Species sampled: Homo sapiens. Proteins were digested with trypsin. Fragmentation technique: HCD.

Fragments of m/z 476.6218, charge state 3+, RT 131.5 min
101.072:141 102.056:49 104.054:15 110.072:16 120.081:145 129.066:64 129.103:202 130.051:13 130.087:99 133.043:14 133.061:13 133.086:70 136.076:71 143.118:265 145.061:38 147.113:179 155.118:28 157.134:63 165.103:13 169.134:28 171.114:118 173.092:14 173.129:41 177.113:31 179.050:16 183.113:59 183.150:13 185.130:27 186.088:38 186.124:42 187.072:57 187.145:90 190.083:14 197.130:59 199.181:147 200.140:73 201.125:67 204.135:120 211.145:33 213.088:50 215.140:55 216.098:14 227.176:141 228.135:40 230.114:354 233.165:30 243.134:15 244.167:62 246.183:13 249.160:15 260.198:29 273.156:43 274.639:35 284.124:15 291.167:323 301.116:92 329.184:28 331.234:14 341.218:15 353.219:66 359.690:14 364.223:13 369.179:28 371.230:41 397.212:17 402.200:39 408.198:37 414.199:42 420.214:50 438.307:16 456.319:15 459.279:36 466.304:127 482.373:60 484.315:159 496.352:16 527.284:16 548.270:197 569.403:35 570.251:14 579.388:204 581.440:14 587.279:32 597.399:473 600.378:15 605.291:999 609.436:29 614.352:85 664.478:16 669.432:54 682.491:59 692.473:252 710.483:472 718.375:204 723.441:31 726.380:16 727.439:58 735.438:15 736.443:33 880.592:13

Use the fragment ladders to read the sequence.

Given a precursor m/z of 476.6218 and a charge of 3+, the neutral mass equals 1426.844 Da.

y series | from C-terminus | start H2O + H+ (19.018):
y1 147.113: +128.095 = K
y2 204.135: +57.022 = G
y3 291.167: +87.032 = S
y4 420.214: +129.047 = E
y(n) 548.270: +128.056 = a gap, perhaps Q, or A + G
y(n) 605.291: +57.021 = G
y(n) 718.375: +113.084 = L/I
What remains between the final y ion and the whole peptide (MH+)? 709.48 = a stretch of undetermined residues

Start at 1.007 (a proton) and follow the b series from the N-terminus:
b2 243.134: +242.127 = a gap, perhaps E + L/I, or K + N
b3 371.230: +128.096 = K
b4 484.315: +113.085 = L/I
b5 597.399: +113.084 = L/I
b6 710.483: +113.084 = L/I
b8 880.592: +170.109 = a gap, perhaps A + V, or G + L/I

So far the sequence reads [gap 242.127]KLLLLG[gap 128.056]ESGK, with masses in place of the unread parts. L stands for leucine or isoleucine, which have the same mass.

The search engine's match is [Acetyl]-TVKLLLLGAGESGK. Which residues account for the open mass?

The gap of 242.127 is [Acetyl]-TV, calculated 242.127.
The gap of 128.056 is AG, calculated 128.059.
Peptide mass: 1426.840 Da (calculated).

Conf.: 99%
Peaks accounted for: y1 at 147.113, y2 at 204.135, y3 at 291.167, y4 at 420.214, y6 at 548.270, y6++ at 274.639, y7 at 605.291, y8 at 718.375, y8++ at 359.690, b2 at 243.134, b3 at 371.230, b4 at 484.315, b5 at 597.399, b6 at 710.483, b8 at 880.592, y1-H2O at 129.103, y1-NH3 at 130.087, y2-H2O at 186.124, y3-H2O at 273.156, y4-H2O at 402.200, y5-H2O++ at 230.114, y7-H2O at 587.279, b3-H2O at 353.219, b3-H2O++ at 177.113, b4-H2O at 466.304, b5-H2O at 579.388, b6-H2O at 692.473, a2 at 215.140, a4 at 456.319, a5 at 569.403, a6 at 682.491, GA-CO internal at 101.072, GA internal at 129.066, LG-CO internal at 143.118, SG internal at 145.061, LG internal at 171.114, GAG internal at 186.088, GE internal at 187.072, LL-CO internal at 199.181, LL internal at 227.176, imm E at 102.056